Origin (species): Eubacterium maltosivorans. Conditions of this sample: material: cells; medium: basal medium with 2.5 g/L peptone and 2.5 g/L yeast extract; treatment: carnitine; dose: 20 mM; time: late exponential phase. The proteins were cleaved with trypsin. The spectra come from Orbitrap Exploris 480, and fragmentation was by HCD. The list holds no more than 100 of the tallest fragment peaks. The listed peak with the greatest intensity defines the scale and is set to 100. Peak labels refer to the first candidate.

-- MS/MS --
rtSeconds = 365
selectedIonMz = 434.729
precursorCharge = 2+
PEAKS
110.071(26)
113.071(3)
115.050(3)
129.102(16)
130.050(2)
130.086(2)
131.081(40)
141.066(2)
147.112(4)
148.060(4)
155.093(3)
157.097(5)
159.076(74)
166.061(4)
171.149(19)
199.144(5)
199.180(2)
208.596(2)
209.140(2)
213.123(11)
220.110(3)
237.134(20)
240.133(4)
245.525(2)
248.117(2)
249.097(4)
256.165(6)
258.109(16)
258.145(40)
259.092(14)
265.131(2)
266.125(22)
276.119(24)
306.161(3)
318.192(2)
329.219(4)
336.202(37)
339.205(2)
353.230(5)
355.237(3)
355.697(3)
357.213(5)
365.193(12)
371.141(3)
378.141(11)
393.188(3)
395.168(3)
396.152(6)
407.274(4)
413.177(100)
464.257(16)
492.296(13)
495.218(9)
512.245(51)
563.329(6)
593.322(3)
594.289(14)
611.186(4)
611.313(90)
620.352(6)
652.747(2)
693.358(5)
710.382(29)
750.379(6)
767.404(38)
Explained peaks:
* 148.060 = y1 +E
* 276.119 = y2 +Q
* 413.177 = y3 +H
* 512.245 = y4 +V
* 611.313 = y5 +V
* 306.161 = y5^2+
* 710.382 = y6 +V
* 355.697 = y6^2+
* 767.404 = y7 +G
* 159.076 = b2 +TG
* 258.145 = b3 +V
* 357.213 = b4 +V
* 130.050 = y1-H2O
* 258.109 = y2-H2O
* 259.092 = y2-NH3
* 395.168 = y3-H2O
* 396.152 = y3-NH3
* 495.218 = y4-NH3
* 594.289 = y5-NH3
* 693.358 = y6-NH3
* 750.379 = y7-NH3
* 141.066 = b2-H2O
* 240.133 = b3-H2O
* 339.205 = b4-H2O
* 131.081 = a2
* 329.219 = a4
* 129.102 = internal GV-CO
* 157.097 = internal GV
* 171.149 = internal VV-CO
* 199.144 = internal VV
* 209.140 = internal VH-CO
* 237.134 = internal VH
* 256.165 = internal GVV
* 266.125 = internal HQ
* 336.202 = internal VVH
* 365.193 = internal VHQ
* 110.071 = imm. H
Potential peptides:
1. TGVVVHQE	secure
Mods: none
Chemical formula: C37H61N11O13
Explained intensity: 86%
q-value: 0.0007
Protein match: OsmC family peroxiredoxin (CPZ25_005310, A0A4P9C5M1)
Protein positions: 142-149
Residues the ladder does not order: none